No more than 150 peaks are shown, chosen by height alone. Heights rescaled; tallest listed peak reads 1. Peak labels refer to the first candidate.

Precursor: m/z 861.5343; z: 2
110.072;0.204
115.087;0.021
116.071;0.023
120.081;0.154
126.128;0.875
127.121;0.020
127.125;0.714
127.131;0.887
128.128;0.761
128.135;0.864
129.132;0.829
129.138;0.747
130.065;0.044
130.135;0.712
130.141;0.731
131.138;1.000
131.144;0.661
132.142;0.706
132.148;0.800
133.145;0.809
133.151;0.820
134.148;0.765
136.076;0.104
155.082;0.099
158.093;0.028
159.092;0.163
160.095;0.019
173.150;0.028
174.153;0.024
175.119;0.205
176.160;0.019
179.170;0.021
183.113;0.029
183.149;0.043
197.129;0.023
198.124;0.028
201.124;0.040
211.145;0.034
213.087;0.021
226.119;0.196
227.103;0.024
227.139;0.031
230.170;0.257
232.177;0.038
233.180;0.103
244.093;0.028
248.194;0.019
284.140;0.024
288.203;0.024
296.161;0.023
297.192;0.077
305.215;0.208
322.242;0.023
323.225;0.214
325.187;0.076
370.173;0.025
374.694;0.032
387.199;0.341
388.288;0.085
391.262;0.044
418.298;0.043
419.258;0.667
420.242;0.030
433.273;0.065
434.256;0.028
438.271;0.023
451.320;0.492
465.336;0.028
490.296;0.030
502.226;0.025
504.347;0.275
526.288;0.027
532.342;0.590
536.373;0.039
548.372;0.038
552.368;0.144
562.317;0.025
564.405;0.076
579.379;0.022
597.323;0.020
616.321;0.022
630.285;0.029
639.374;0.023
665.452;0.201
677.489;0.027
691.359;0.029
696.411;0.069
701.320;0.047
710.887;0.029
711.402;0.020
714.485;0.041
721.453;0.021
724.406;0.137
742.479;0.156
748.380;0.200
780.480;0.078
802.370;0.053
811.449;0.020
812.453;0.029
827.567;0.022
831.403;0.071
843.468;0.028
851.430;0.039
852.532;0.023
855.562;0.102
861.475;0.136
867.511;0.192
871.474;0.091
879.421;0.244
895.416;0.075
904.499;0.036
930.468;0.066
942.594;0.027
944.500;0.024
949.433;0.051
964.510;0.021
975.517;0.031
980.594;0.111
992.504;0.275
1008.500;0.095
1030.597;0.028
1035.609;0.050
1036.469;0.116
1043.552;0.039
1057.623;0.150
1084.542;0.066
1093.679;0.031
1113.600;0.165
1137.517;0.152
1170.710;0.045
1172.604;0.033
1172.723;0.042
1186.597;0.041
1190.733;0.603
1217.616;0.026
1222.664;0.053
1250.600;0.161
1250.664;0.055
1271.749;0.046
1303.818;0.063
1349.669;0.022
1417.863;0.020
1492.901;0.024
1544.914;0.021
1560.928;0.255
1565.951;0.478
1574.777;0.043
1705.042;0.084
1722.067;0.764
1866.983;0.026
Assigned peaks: 451.320 (y1 +K[TMTpro]); 552.368 (y2 +T); 665.452 (y3 +L); 780.480 (y4 +D); 867.511 (y5 +S); 434.256 (y5 2+); 980.594 (y6 +L); 1093.679 (y7 +L); 1190.733 (y8 +P); 1303.818 (y9 +I); 419.258 (b1 +[TMTpro]-N); 532.342 (b2 +I); 742.479 (b4 +PL); 855.562 (b5 +L); 942.594 (b6 +S); 1057.623 (b7 +D); 1170.710 (b8 +L); 1271.749 (b9 +T); 1172.723 (y8-H2O); 391.262 (a1); 504.347 (a2); 714.485 (a4); 827.567 (a5); 852.532 (parent-H2O 2+); 1722.067 (parent); 526.288 (internal PLLSD); 639.374 (internal PLLSDL); 305.215 (whole tag); 126.128 (tag reporter); 127.121 (tag reporter); 127.125 (tag reporter); 127.131 (tag reporter); 128.128 (tag reporter); 128.135 (tag reporter); 129.132 (tag reporter); 129.138 (tag reporter); 130.135 (tag reporter); 130.141 (tag reporter); 131.138 (tag reporter); 131.144 (tag reporter); 132.142 (tag reporter); 132.148 (tag reporter); 133.145 (tag reporter); 133.151 (tag reporter); 134.148 (tag reporter)
First choice: [TMTpro]-NIPLLSDLTK[TMTpro]
Probability: 99%
Modifications: a TMTpro tag on the N-terminus and a TMTpro tag on K10 | Chemical formula: C66[13C]14H138N14[15N]4O22 | Calculated mass: 1721.0584 Da | Error: -2.5 ppm | Matched intensity: 71% | Bonds covered: 9 of 9 | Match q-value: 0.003 | Protein: Thioredoxin-dependent peroxide reductase, mitochondrial (PRDX3, A0A9F2QC88) | Taxon: Python bivittatus | Measured neutral mass: 1721.054 Da | Peptide ends: one end was not made by the enzyme

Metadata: The biological material was derived from Python bivittatus. Sample conditions: material: heart ventricle tissue; mixed: pooled feeding timepoints (TMT multiplex). Proteolysis was carried out with trypsin. Instrument used: Q Exactive HF-X. Note that fragments of known charge are reported as if singly charged.